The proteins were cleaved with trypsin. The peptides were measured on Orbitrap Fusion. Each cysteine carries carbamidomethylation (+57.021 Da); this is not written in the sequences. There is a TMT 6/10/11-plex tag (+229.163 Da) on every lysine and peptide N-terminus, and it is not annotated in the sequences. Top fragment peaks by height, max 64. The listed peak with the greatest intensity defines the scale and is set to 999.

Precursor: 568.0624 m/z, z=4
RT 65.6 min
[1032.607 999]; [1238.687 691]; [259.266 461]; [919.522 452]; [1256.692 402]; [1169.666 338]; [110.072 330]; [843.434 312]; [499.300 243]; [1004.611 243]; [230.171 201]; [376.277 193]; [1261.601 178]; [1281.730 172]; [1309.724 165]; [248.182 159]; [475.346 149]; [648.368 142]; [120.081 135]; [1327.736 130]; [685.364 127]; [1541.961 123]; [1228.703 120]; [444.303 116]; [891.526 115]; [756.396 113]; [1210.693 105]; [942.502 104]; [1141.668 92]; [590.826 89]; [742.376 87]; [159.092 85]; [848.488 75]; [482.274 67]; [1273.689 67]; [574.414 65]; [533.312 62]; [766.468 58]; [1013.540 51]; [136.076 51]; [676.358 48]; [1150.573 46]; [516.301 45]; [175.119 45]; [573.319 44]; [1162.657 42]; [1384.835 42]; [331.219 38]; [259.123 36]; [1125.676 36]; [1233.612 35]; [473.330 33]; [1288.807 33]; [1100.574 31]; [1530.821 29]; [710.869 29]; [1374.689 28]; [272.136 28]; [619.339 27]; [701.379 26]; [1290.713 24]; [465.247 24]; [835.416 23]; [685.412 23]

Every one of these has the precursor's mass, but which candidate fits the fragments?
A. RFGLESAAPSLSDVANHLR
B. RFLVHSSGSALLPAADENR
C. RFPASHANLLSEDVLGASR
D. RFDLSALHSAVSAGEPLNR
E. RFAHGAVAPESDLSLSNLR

Option D.

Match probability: 0.99
Fragment assignments:
b7+: 1032.607
b9-H2O+: 1238.687
b6+: 919.522
b9+: 1256.692
b8+: 1169.666
immonium H: 110.072
y8+: 843.434
y4+: 499.300
a7+: 1004.611
cleaved tag: 230.171
b10-H2O+: 1309.724
b3+: 648.368
immonium F: 120.081
b10+: 1327.736
y6+: 685.364
a9+: 1228.703
a6+: 891.526
y7+: 756.396
y9+: 942.502
a8+: 1141.668
b5+: 848.488
y4-NH3+: 482.274
y10+: 1013.540
y1+: 175.119
y11+: 1100.574
y2-NH3+: 272.136